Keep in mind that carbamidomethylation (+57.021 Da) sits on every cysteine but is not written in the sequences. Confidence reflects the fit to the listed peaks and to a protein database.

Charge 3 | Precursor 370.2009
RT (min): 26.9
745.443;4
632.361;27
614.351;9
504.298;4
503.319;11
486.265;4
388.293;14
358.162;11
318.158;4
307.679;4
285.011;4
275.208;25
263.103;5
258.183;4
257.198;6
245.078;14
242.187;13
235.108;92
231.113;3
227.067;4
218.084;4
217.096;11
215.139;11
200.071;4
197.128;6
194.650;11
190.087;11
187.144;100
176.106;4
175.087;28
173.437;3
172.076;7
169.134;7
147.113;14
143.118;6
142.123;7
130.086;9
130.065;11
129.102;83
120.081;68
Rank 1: DFTIEDLKK
ID confidence: 99%
Close rivals: none
PTMs: none; Formula: C50H81N11O17; Monoisotopic mass: 1107.5812 Da; Precursor mass error: -0.3 ppm; Share of listed intensity explained: 82%; From protein: Serine/threonine protein kinase (HMPREF0397_2114, D5RFX9); Location: 341-349; Organism: Fusobacterium nucleatum; Residues whose order the peaks leave open: D1-F2
Fragment matches: 120.081 (imm(F)), 129.102 (y1-H2O), 130.086 (y1-NH3), 147.113 (y1), 187.144 (TI-CO internal), 194.650 (y3++), 197.128 (TI-H2O internal), 215.139 (TI internal), 227.067 (ED-H2O internal), 235.108 (a2), 242.187 (LK internal), 245.078 (ED internal), 257.198 (y2-H2O), 258.183 (y2-NH3), 263.103 (b2), 275.208 (y2), 307.679 (y5-H2O++), 358.162 (IED internal), 388.293 (y3), 503.319 (y4), 614.351 (y5-H2O), 632.361 (y5), 745.443 (y6)

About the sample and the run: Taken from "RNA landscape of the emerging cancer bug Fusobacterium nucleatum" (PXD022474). Species sampled: Fusobacterium nucleatum subsp. nucleatum ATCC 23726. The study maps the RNA landscape of Fusobacterium nucleatum and tests the regulatory sRNA FoxI by proteomics. Total protein or outer membrane fractions were analysed from bacteria carrying an empty vector, a FoxI overexpression plasmid, or a plasmid expressing the mutant FoxI-3C, with a gel region of interest analysed. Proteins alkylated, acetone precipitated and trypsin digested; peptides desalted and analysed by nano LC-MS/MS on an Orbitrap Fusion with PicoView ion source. Recorded for this sample: strain: ATCC 23726. Protease used: trypsin. Peptides were fragmented with HCD and the spectra were recorded on Orbitrap Fusion.